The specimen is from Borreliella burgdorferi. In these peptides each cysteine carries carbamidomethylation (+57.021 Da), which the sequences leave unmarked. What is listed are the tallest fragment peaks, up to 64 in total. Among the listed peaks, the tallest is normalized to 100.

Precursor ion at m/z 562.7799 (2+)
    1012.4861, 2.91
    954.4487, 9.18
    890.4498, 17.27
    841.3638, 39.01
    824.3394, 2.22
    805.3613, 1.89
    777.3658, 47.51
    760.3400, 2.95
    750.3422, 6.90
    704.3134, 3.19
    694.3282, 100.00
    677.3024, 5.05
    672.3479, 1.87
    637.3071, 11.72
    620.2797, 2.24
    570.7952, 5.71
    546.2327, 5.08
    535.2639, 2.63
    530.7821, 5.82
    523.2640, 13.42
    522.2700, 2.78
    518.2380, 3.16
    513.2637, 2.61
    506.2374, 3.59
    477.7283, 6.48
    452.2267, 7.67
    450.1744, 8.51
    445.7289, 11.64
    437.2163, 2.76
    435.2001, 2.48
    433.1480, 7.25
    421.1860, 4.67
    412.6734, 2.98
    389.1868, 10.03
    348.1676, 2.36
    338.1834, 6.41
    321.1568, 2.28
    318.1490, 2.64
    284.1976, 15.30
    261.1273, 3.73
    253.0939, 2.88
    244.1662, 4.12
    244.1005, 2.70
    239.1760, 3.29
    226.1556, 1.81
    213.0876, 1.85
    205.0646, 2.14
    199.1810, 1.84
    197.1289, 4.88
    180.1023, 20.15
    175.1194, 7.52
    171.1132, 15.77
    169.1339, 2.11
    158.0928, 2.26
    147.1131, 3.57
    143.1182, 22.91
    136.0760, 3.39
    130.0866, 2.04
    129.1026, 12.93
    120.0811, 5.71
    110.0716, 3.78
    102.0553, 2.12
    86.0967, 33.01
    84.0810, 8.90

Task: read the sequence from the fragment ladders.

With a charge of 2+, the precursor at m/z 562.7799 amounts to 1123.545 Da as a neutral molecule.

Stepping through the y ions from the C-terminus, beginning from water plus a proton (19.018):
y1 175.1194: +156.1016 = R
y2 338.1834: +163.0640 = Y
y3 452.2267: +114.0433 = N
y4 523.2640: +71.0373 = A
y5 637.3071: +114.0431 = N
y6 694.3282: +57.0211 = G
y7 841.3638: +147.0356 = M(+15.99)
y8 954.4487: +113.0849 = L/I
Taking the last y ion from MH+ leaves 170.10 = tentatively A + V, or G + L/I, order unknown

Stepping through the b ions from the N-terminus, beginning from a proton (1.007):
b2 171.1132: +170.1059 = tentatively A + V, or G + L/I, order unknown
b3 284.1976: +113.0844 = L/I

The steps fix [170.1059 Da]LM[+15.9949]GNANYR, where a mass stands for residues that they leave open. Each L may be isoleucine.

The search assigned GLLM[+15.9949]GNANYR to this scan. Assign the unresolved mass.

GL accounts for the 170.1059 gap (calc. 170.106).
Total: 1123.544 Da calculated, 1123.545 Da from the precursor.

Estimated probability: 99%
Peak labels: y1 +R 175.1194, y2 +Y 338.1834, y3 +N 452.2267, y4 +A 523.2640, y5 +N 637.3071, y6 +G 694.3282, y7 +M[+15.9949] 841.3638, y7++ 421.1860, y8 +L 954.4487, y8++ 477.7283, b2 +GL 171.1132, b3 +L 284.1976, y1-NH3 158.0928, y2-NH3 321.1568, y3-NH3 435.2001, y4-NH3 506.2374, y5-NH3 620.2797, y6-NH3 677.3024, y7-CH4SO 777.3658, y7-NH3 824.3394, y7-CH4SO++ 389.1868, y7-NH3++ 412.6734, y8-CH4SO 890.4498, y8-CH4SO++ 445.7289, a2 143.1182, parent-CH4SO++ 530.7821, internal M[+15.9949]G 205.0646, internal LM[+15.9949] 261.1273, internal LM[+15.9949]G 318.1490, immonium L/I 86.0967, immonium Y 136.0760